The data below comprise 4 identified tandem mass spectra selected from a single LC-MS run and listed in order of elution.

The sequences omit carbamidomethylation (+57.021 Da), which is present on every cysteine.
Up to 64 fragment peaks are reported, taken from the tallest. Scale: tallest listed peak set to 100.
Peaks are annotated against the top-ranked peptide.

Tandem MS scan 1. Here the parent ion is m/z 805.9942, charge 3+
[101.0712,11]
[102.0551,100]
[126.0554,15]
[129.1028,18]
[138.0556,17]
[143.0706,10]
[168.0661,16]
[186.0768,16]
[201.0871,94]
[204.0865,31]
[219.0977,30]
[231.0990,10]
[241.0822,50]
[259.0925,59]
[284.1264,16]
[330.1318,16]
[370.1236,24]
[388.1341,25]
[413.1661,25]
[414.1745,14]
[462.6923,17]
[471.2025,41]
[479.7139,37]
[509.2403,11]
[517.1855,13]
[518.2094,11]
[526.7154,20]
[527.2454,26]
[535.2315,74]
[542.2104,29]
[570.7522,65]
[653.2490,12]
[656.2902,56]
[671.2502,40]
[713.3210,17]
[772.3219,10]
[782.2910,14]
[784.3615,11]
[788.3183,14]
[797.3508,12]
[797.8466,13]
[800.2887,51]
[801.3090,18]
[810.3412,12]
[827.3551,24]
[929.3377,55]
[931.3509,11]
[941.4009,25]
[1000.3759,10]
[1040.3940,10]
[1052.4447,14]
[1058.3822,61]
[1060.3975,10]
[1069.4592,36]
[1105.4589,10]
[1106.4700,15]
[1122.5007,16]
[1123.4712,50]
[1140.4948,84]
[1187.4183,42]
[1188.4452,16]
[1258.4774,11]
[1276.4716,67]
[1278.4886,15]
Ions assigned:
219.0977,y2 +EA
1276.4716,y11
241.0822,b2 +(pyro)-QE
527.2454,b5 +SKA
656.2902,b6 +E
827.3551,b8 +GN
941.4009,b9 +N
471.2025,b9^2
1069.4592,b10 +Q
535.2315,b10^2
1140.4948,b11 +A
570.7522,b11^2
201.0871,y2-H2O
330.1318,y3-H2O
509.2403,b5-H2O
462.6923,b9-NH3^2
526.7154,b10-NH3^2
1123.4712,b11-NH3
231.0990,int EE-CO
259.0925,int EE
284.1264,int PGE
370.1236,int EEE-H2O
388.1341,int EEE
413.1661,int PGEE
414.1745,int GNNQ
542.2104,int PGEEE
671.2502,int PGEEEE
101.0712,Imm-Q
102.0551,Imm-E
Best match: (pyro)-QESKAEGNNQAPGEEEEEEEEA (prob. 90%)
Modified residues: cyclisation to pyroglutamate on the N-terminus

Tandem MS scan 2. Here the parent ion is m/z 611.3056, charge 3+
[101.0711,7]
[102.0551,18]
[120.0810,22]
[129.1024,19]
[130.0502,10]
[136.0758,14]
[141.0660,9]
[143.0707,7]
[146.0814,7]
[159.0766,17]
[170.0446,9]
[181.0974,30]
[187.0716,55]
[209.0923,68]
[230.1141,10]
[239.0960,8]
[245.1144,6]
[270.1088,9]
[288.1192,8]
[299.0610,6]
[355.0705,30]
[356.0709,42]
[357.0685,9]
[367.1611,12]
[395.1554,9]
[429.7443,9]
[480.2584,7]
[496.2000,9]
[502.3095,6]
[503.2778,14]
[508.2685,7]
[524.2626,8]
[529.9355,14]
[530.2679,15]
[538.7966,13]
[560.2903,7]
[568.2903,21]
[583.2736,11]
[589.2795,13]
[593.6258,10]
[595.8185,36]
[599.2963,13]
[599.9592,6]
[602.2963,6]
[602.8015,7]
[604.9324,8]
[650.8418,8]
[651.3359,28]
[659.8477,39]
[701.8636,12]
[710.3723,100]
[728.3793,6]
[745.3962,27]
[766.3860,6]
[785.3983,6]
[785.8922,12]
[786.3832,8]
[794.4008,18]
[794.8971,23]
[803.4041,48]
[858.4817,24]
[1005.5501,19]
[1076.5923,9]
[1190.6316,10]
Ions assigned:
502.3095,y4
745.3962,y6 +NE
858.4817,y7 +L
429.7443,y7^2
1005.5501,y8 +F
503.2778,y8^2
1076.5923,y9 +A
538.7966,y9^2
1190.6316,y10 +N
595.8185,y10^2
659.8477,y11^2 +Q
710.3723,y12^2 +T
803.4041,y14^2 +GE
568.2903,y15^3 +P
650.8418,y11-H2O^2
651.3359,y11-NH3^2
701.8636,y12-NH3^2
766.3860,y13-NH3^2
794.4008,y14-H2O^2
794.8971,y14-NH3^2
209.0923,b2-H2O
395.1554,b4-H2O
496.2000,b5-H2O
102.0551,a1
159.0766,int GE-CO
187.0716,int GE
230.1141,int TQ
270.1088,int GET-H2O
288.1192,int GET
101.0711,Imm-Q
120.0810,Imm-F
Best match: EPGETQNAFLNERKQA (prob. 99%)
Modified residues: none

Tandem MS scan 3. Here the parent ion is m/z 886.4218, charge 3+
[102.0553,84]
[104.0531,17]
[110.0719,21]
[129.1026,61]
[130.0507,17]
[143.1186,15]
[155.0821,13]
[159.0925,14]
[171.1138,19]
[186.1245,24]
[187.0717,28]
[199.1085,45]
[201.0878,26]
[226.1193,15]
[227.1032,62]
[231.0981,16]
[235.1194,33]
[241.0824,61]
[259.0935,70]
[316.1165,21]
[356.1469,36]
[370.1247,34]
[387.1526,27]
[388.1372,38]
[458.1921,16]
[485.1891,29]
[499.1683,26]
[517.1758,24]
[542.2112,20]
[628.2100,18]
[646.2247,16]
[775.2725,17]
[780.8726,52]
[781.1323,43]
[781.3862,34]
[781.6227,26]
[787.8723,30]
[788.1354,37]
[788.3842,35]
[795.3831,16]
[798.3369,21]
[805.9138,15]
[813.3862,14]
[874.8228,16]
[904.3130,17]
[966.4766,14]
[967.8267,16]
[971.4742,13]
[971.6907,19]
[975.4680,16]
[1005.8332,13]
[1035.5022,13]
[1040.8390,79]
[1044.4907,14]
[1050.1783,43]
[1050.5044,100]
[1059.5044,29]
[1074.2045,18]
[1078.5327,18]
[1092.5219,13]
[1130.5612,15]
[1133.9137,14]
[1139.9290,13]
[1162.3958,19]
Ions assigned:
259.0935,b2 +EE
388.1372,b3 +E
517.1758,b4 +E
646.2247,b5 +E
775.2725,b6 +E
904.3130,b7 +E
1162.3958,b9 +EE
130.0507,y1-H2O
241.0824,b2-H2O
370.1247,b3-H2O
499.1683,b4-H2O
628.2100,b5-H2O
102.0553,a1
231.0981,a2
226.1193,int APG
356.1469,int EEP
485.1891,int EEEP
Best match: EEEEEEEEEEPVKEAPGKRKKE (prob. 90%)
Modified residues: none

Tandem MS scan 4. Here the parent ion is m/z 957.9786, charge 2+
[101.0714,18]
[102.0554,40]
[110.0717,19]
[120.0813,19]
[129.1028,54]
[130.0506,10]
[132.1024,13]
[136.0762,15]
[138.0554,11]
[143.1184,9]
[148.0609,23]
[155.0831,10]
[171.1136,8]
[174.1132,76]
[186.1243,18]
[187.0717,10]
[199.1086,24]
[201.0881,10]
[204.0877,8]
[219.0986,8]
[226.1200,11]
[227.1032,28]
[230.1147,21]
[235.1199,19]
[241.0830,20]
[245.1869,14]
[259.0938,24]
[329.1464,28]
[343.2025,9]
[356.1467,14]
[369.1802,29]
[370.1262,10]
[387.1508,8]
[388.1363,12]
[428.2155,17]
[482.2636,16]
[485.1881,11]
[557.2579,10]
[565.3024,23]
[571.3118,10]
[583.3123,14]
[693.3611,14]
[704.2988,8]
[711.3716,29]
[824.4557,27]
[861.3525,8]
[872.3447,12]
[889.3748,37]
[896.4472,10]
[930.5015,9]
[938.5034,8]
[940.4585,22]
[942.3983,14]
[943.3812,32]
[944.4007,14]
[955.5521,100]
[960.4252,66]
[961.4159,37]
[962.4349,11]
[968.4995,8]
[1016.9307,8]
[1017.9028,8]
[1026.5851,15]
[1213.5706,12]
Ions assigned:
132.1024,y1 +L
245.1869,y2 +L
955.5521,y9
1026.5851,y10 +A
329.1464,b3 +DVN
428.2155,b4 +V
557.2579,b5 +E
704.2988,b6 +M(ox)
889.3748,b8 +NA
872.3447,b8-NH3
942.3983,b9-H2O
943.3812,b9-NH3
226.1200,int APG
369.1802,int PGVD
482.2636,int PGVDL
583.3123,int PGVDLT
101.0714,Imm-Q
102.0554,Imm-E
Best match: DVNVEM(ox)NAAPGVDLTQLL (prob. 99%)
Modified residues: oxidation on M6

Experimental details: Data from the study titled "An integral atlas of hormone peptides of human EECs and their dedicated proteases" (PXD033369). The sample originates from Homo sapiens. Conditions of this sample: genotype: wild type. The experiment did not involve protease digestion of the sample. The peptides were measured on Orbitrap Exploris 480.